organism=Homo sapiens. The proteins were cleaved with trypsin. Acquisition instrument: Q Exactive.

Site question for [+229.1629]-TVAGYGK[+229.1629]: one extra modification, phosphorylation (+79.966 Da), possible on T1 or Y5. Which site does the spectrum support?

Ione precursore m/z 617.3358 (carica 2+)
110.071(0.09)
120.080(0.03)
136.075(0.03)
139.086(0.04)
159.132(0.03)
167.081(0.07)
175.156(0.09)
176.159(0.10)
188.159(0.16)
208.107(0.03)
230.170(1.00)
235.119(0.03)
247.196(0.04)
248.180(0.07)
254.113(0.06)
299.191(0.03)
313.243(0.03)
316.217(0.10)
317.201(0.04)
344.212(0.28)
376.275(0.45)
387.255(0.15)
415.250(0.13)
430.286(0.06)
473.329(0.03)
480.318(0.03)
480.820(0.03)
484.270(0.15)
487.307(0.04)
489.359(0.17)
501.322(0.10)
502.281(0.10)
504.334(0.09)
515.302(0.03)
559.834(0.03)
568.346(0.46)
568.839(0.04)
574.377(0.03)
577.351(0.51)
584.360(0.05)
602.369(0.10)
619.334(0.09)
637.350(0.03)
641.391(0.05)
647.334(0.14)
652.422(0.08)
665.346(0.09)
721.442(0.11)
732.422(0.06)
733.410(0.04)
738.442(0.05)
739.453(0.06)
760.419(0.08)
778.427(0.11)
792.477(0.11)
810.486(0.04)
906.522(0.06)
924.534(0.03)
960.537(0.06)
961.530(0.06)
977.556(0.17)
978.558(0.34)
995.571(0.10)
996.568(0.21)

Supporting ion data: b2 at 430.286 and b3 at 501.322. Fit: Y5, not T1. The modified residue is Y5: [+229.1629]-TVAGY[+79.9663]GK[+229.1629].

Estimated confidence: 0.90
Peak assignments: 136.075 imm. Y; 230.170 cleaved tag; 376.275 y1; 430.286 b2; 473.329 a3; 501.322 b3; 568.346 precursor-98(2+)